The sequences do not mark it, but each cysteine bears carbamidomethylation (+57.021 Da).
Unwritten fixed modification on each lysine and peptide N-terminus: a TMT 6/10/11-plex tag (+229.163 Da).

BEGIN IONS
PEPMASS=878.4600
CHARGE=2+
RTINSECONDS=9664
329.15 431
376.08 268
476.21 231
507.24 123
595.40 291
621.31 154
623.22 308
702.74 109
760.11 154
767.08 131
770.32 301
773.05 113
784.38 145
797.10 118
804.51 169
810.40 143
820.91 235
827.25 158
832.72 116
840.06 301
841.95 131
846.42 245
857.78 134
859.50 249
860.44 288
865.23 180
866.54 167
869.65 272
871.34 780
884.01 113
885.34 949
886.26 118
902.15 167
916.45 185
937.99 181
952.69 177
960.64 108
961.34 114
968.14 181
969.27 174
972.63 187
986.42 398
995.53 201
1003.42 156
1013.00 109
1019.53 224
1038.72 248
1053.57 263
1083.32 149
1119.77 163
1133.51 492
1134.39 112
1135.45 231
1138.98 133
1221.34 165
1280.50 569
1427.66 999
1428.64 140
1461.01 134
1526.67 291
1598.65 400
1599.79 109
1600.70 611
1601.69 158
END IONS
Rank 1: VFFFDSYNMK
Estimated probability: 99%
Chemical formula: C79[13C]8H124N14[15N]2O20S
Calculated mass: 1754.9108 Da
Precursor error: -3.0 ppm
Share of listed intensity explained: 45%
Backbone bonds with an ion: 9 of 9
Protein: Adhesion G protein-coupled receptor L4 (ADGRL4, Q9HBW9)
Position in protein: 257-266
Observed mass: 1754.905 Da
Fragment annotation: 329.15 b1 | 376.08 y1 | 476.21 b2 | 507.24 y2 | 595.40 a3 | 621.31 y3 | 623.22 b3 | 770.32 b4 | 784.38 y4 | 871.34 y5 | 885.34 b5 | 886.26 b5 iso1 | 986.42 y6 | 1133.51 y7 | 1134.39 y7 iso1 | 1135.45 b7 | 1280.50 y8 | 1427.66 y9 | 1428.64 y9 iso1

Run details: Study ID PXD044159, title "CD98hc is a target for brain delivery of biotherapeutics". Biological source: Homo sapiens. The proteins had been digested by trypsin. Instrument: Orbitrap Fusion; fragmentation: CID. The fragment scans are low resolution (about ±0.5 m/z).